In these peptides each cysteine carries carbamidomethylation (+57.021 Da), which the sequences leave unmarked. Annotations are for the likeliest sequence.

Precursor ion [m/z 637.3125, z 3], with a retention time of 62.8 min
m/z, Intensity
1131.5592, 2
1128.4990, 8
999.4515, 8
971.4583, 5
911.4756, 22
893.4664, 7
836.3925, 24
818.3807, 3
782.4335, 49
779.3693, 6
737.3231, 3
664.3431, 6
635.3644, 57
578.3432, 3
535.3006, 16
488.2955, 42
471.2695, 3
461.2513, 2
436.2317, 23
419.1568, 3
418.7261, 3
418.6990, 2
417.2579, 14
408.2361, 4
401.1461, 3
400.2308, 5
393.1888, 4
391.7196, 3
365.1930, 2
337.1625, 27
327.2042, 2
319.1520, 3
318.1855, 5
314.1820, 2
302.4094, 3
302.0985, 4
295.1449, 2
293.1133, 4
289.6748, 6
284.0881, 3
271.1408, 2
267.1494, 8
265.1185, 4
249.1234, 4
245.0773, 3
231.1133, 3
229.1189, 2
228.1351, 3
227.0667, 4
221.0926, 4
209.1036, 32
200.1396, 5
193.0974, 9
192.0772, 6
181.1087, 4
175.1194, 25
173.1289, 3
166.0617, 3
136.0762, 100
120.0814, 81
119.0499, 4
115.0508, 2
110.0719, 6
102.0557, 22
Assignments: 175.1194 y1, 417.2579 y2, 488.2955 y3, 635.3644 y4, 318.1855 y4^2, 782.4335 y5, 391.7196 y5^2, 911.4756 y6, 1131.5592 y8, 209.1036 b2, 337.1625 b3, 436.2317 b4, 535.3006 b5, 664.3431 b6, 779.3693 b7, 836.3925 b8, 418.6990 b8^2, 999.4515 b9, 1128.4990 b10, 400.2308 y2-NH3, 471.2695 y3-NH3, 893.4664 y6-H2O, 319.1520 b3-H2O, 818.3807 b8-H2O, 181.1087 a2, 408.2361 a4, 971.4583 a9, 193.0974 int(GY-CO), 200.1396 int(QV-CO), 221.0926 int(GY), 227.0667 int(ED-H2O), 228.1351 int(QV), 229.1189 int(VE), 245.0773 int(ED), 265.1185 int(YE-CO), 267.1494 int(FF-CO), 284.0881 int(EDG-H2O), 293.1133 int(YE), 295.1449 int(FF), 302.0985 int(EDG), 314.1820 int(AK(+114.04)), 327.2042 int(QVV), 365.1930 int(HQV), 461.2513 int(FAK(+114.04)), 102.0557 imm E, 110.0719 imm H, 120.0814 imm F, 136.0762 imm Y
Best candidate: AHQVVEDGYEFFAK(+114.04)R [99%]
Elemental formula: C86H124N24O26
Monoisotopic mass: 1908.9119 Da
Error: +2.0 ppm
Share of listed intensity explained: 92%
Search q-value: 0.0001
Observed mass: 1908.916 Da
Order not shown by the fragments: A1-H2

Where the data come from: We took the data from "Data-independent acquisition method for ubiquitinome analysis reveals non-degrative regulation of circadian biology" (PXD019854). Organism of origin: Homo sapiens. The sample: strain: U2OS; material: cells; treatment: MG132 (proteasome inhibitor); dose: 10 µM; time: 4 h; medium: DMEM with 10% fetal bovine serum; extract: diGly (K-ε-GG) antibody enrichment; fraction: pool P1. Protein digestion was performed with trypsin. Instrument: Q Exactive, HCD.